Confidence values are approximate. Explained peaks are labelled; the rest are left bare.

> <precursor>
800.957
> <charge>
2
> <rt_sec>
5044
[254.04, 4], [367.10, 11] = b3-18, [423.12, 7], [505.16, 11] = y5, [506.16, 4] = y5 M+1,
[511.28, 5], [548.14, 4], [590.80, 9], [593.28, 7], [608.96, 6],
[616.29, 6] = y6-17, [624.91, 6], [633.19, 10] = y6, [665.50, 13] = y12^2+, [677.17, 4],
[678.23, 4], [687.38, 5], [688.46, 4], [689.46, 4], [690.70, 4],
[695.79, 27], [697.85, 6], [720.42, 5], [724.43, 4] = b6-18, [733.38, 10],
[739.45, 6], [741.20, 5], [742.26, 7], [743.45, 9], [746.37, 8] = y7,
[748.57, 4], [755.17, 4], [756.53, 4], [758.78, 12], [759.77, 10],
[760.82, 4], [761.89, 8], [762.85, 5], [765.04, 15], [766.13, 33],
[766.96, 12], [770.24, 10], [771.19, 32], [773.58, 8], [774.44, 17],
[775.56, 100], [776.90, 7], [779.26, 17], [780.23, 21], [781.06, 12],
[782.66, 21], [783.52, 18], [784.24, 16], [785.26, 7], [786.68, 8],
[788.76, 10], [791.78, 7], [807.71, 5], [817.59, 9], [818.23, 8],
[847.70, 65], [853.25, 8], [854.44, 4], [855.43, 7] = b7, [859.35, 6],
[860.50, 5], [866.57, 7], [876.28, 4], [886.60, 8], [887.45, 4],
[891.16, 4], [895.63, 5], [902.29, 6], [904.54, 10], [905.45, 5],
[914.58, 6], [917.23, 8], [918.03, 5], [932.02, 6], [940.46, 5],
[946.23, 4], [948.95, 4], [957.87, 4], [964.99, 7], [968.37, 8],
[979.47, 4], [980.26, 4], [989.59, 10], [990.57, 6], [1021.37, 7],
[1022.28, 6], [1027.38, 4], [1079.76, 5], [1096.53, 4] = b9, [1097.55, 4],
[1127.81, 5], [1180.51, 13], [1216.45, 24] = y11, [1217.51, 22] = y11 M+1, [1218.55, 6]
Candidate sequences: {"[Carbamidomethyl]-LTLPFLLLQGSADR": "35%", "something unlisted": "65%"}
Precursor neutral mass: 1599.899 Da

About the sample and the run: Experimental condition: material: liver. The sample was digested using trypsin. The method of fragmentation was CID. Fragment tolerance: 0.5 m/z.